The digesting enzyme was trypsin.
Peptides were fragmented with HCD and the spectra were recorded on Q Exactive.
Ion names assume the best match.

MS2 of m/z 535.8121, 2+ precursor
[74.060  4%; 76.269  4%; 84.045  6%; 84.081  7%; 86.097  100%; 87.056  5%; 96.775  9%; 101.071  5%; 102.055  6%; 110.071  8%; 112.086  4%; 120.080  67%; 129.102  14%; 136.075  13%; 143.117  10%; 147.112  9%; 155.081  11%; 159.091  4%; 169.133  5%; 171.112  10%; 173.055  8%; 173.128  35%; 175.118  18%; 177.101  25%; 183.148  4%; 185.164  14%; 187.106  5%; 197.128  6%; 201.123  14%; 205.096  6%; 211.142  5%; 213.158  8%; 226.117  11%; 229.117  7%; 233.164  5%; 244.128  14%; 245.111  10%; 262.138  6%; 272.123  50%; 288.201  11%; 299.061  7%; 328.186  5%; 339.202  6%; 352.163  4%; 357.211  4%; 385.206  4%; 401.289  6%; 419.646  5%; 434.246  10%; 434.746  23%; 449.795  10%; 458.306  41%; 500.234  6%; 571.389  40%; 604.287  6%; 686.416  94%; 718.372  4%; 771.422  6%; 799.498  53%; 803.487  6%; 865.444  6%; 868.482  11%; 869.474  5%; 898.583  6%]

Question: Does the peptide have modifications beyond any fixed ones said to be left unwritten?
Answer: None to report.

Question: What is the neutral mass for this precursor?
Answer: 1069.610 Da, i.e. (m/z − 1.00728) × 2.

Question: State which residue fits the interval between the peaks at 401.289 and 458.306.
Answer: Spacing 57.017 -> glycine (G), residue mass 57.021.

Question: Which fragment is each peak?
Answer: 175.12 is y1+ | 288.20 is y2+ | 401.29 is y3+ | 458.31 is y4+ | 571.39 is y5+ | 686.42 is y6+ | 799.50 is y7+ | 173.06 is b2+ | 272.12 is b3+ | 385.21 is b4+ | 500.23 is b5+ | 244.13 is a3+ | 357.21 is a4+ | 143.12 is int. IG-CO | 171.11 is int. IG | 185.16 is int. VI-CO | 201.12 is int. ID-CO | 213.16 is int. VI | 229.12 is int. ID | 328.19 is int. DVI | 86.10 is immonium L/I | 112.09 is immonium R-NH3

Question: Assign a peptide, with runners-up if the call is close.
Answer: GDVIDIGILR (0.99)

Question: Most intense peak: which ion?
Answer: What appears at m/z 86.097 is immonium L/I, namely the immonium ion of leucine or isoleucine.

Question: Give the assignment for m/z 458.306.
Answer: m/z 458.306, ion y4+, the last 4 residues (GILR), charge 1+.

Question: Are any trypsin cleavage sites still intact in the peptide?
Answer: No site was missed.

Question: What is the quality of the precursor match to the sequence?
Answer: The computed m/z is 535.8139; the error is therefore -3.3 ppm.